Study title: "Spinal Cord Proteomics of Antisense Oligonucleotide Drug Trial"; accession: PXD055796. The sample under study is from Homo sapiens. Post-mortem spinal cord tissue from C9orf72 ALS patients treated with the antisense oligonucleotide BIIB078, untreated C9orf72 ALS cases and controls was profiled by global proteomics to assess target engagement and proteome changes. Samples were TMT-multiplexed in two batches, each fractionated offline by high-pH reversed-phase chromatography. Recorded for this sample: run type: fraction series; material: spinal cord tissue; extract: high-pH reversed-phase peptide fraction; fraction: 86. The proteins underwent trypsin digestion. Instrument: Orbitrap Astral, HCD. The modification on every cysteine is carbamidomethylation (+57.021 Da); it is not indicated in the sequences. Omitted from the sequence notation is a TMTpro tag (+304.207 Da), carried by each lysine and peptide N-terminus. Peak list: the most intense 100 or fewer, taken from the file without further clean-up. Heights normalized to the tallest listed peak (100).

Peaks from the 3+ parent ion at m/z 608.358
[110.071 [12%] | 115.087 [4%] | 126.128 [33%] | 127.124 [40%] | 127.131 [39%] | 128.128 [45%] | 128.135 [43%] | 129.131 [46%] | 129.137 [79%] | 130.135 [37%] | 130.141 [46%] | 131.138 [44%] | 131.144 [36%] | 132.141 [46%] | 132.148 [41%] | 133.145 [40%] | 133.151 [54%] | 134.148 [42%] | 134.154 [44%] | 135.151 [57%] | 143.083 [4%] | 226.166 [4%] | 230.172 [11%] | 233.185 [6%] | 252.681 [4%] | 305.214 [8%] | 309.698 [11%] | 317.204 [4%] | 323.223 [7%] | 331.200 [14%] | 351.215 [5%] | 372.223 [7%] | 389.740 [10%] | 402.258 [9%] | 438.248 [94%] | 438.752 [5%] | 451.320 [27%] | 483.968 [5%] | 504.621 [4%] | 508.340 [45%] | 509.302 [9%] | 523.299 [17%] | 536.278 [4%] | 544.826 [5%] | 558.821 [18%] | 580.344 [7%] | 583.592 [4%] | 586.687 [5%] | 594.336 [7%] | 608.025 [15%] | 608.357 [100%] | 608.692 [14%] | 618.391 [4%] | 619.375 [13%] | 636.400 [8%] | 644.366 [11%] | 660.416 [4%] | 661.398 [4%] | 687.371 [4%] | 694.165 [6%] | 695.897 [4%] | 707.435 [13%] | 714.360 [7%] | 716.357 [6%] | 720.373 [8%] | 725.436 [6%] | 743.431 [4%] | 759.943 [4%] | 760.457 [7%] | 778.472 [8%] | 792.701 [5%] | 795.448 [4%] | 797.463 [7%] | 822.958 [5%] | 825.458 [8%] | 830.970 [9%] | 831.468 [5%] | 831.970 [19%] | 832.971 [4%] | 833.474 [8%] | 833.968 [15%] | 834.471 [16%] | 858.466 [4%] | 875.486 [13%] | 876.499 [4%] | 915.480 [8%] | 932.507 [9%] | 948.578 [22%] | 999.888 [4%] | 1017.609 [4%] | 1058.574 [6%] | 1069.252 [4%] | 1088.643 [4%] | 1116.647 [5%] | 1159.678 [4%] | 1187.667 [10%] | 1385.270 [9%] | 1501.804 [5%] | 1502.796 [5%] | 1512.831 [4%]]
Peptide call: RAEVN[Deamidated]GLAAQGK (very high)
Modified residues: deamidation on N5 | Molecular formula: C66[13C]14H137N19[15N]4O24 | Calculated monoisotopic mass: 1822.0558 Da | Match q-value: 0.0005 | Species: Homo sapiens | Observed mass: 1822.052 Da
Annotation: y1 (451.320) | y1 2+ (226.166) | y2 (508.340) | y3 (636.400) | y4 (707.435) | y5 (778.472) | y5 2+ (389.740) | y7 (948.578) | b3 (661.398) | b3 2+ (331.200) | b4 (760.457) | b5 (875.486) | b5 2+ (438.248) | b6 (932.507) | b7 2+ (523.299) | b8 (1116.647) | b8 2+ (558.821) | b9 (1187.667) | b9 2+ (594.336) | y3-H2O (618.391) | y3-NH3 (619.375) | b3-NH3 (644.366) | b4-NH3 (743.431) | b4-NH3 2+ (372.223) | b5-NH3 (858.466) | b6-NH3 (915.480) | a8 (1088.643) | a9 (1159.678) | prec 3+ (608.357) | internal AA-CO (115.087) | internal AA (143.083) | whole tag (305.214) | tag reporter (126.128) | tag reporter (127.124) | tag reporter (127.131) | tag reporter (128.128) | tag reporter (128.135) | tag reporter (129.131) | tag reporter (129.137) | tag reporter (130.135) | tag reporter (130.141) | tag reporter (131.138) | tag reporter (131.144) | tag reporter (132.141) | tag reporter (132.148) | tag reporter (133.145) | tag reporter (133.151) | tag reporter (134.148) | tag reporter (134.154) | tag reporter (135.151) | b5 2+ 13C (438.752) | prec 3+ 13C (608.692)